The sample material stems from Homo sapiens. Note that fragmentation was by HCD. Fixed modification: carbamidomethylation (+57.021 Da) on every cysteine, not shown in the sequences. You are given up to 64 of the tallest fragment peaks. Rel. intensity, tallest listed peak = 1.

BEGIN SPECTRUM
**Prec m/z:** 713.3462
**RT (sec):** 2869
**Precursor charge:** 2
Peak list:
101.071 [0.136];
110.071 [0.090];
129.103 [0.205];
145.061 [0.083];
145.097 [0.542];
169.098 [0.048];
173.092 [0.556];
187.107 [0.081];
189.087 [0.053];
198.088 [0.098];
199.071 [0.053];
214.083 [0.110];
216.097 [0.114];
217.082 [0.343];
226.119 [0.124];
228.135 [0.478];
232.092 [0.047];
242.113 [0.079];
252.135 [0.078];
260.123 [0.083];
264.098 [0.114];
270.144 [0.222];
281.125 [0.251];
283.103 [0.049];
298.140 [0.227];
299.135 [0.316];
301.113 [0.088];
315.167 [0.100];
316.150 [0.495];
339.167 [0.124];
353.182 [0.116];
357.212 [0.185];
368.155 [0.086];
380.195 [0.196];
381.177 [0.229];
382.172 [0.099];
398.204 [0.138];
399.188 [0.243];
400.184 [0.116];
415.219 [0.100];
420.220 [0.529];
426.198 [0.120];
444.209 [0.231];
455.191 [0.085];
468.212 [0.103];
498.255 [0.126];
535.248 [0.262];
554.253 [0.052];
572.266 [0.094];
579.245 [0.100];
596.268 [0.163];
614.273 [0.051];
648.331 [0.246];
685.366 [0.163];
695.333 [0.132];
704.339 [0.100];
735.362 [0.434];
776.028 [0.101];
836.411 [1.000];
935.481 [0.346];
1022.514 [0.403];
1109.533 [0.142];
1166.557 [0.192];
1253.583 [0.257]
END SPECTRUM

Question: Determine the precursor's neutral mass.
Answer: That works out to 1424.678 Da: (m/z − 1.00728) × 2.

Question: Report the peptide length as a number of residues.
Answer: Its length is 15 residues.

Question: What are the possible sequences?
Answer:
  TASGSSVTSLDGTRS (almost certain)

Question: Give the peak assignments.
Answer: 145.061 int. SG, 145.097 a2, 169.098 int. SV-H2O, 173.092 b2, 187.107 int. SV, 189.087 int. TS, 198.088 int. ASG-H2O, 214.083 int. SGS-H2O, 216.097 int. ASG, 232.092 int. SGS, 242.113 b3-H2O, 260.123 b3, 298.140 int. SLD-H2O, 299.135 b4-H2O, 316.150 int. SLD, 420.220 y4, 535.248 y5, 572.266 b7-H2O, 648.331 y6, 704.339 precursor-H2O^2, 735.362 y7, 836.411 y8, 935.481 y9, 1022.514 y10, 1109.533 y11, 1166.557 y12, 1253.583 y13

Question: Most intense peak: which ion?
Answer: The m/z 836.411 peak is y8, meaning the last 8 residues (TSLDGTRS), charge 1+.